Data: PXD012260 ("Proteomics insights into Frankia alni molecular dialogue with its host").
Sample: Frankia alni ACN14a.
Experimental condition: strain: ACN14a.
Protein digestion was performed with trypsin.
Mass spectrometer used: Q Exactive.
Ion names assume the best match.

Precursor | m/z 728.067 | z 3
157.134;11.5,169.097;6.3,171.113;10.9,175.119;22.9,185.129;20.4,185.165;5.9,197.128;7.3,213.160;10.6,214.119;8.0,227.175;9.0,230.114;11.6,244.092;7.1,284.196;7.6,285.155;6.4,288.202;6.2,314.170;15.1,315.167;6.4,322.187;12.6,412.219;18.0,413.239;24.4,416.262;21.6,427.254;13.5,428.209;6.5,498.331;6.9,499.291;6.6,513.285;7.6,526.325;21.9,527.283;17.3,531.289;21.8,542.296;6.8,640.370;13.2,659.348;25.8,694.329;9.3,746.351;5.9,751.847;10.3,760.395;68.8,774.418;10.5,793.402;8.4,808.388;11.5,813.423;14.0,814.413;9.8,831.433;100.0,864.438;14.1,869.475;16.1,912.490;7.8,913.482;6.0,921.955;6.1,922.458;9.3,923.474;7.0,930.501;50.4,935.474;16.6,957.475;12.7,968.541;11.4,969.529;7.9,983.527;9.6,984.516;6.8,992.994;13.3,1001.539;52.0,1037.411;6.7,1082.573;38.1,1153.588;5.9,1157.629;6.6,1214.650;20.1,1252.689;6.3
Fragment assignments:
y1+ +R	175.119
y2+ +L	288.202
y3+ +Q	416.262
y4+ +D	531.289
y5+ +Q	659.348
y6+ +T	760.395
y7+ +A	831.433
y8+ +V	930.501
y9+ +A	1001.539
y11+ +GV	1157.629
y12+ +G	1214.650
b2+ +LA	185.129
b6+	527.283
b7+ +I	640.370
b9+ +TQ	869.475
b10+ +V	968.541
b14+	1252.689
y7-H2O+	813.423
y7-NH3+	814.413
y8-H2O+	912.490
y8-NH3+	913.482
y9-H2O+	983.527
y9-NH3+	984.516
y10-NH3++	542.296
a2+	157.134
a6+	499.291
int VA	171.113
int VI-CO	185.165
int VI	213.160
int VGG	214.119
int TQ	230.114
int QD	244.092
int QVG	285.155
Top candidate: LAAGDVITQVGGVAVATQDQLR, 0.99
Modified residues: none | Chemical formula: C93H160N28O32 | Calculated monoisotopic mass: 2181.1753 Da | Measured neutral mass: 2181.179 Da | Order taken from the database: L1-A2, A3-V6, T8-Q9, G12-V13